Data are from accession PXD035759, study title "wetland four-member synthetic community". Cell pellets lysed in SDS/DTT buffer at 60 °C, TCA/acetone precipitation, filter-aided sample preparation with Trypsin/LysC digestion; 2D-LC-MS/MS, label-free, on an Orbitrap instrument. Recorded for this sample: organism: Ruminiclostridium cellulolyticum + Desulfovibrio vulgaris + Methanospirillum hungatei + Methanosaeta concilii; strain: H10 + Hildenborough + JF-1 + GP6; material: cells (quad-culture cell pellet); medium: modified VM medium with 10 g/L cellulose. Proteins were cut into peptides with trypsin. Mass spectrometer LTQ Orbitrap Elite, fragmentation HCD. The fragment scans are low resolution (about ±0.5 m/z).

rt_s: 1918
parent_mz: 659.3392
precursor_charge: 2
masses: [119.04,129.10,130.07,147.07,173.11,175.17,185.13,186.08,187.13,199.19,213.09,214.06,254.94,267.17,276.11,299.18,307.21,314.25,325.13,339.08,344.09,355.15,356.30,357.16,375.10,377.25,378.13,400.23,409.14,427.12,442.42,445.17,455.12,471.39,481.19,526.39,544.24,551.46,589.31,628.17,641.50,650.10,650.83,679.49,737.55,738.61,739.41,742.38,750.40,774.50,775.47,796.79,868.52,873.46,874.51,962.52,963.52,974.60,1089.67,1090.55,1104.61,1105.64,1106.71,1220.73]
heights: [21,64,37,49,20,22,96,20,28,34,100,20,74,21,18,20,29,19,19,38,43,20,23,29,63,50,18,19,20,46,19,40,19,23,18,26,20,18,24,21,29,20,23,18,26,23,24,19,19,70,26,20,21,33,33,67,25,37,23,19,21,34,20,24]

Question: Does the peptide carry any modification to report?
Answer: No, none to report.

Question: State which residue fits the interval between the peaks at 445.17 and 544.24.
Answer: A residue mass of 99.07, that of valine (V), matches the observed gap of 99.07.

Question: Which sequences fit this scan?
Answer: PDMTVGQLVTEK - 0.99

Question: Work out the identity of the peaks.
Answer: 213.09 -> b2; 185.13 -> a2; 774.50 -> y7; 129.10 -> y1-18; 377.25 -> y3; 147.07 -> y1; 427.12 -> b4-18; 344.09 -> b3; 445.17 -> b4; 974.60 -> y9; 1105.64 -> y10; 873.46 -> y8; 775.47 -> y7+i; 589.31 -> y5; 1220.73 -> y11; 544.24 -> b5; 1106.71 -> y10+i; 276.11 -> y2; 378.13 -> y3+i

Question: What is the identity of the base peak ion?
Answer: The ion at m/z 213.09 is b2, corresponding to the first 2 residues (PD), charge 1+.